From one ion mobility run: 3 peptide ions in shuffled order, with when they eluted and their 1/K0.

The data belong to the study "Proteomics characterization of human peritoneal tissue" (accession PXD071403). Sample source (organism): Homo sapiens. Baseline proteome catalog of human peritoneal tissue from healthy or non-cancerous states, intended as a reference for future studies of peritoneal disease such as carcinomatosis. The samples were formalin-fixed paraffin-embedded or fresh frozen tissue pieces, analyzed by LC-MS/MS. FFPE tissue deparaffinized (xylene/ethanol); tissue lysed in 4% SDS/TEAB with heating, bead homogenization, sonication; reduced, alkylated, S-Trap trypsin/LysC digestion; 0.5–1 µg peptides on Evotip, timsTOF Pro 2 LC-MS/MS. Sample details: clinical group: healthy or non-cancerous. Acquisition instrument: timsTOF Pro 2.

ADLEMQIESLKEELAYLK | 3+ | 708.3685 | 80.3 min | 0.946
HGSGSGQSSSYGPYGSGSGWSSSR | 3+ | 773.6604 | 21.7 min | 0.906
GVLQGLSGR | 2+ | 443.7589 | 28.9 min | 0.797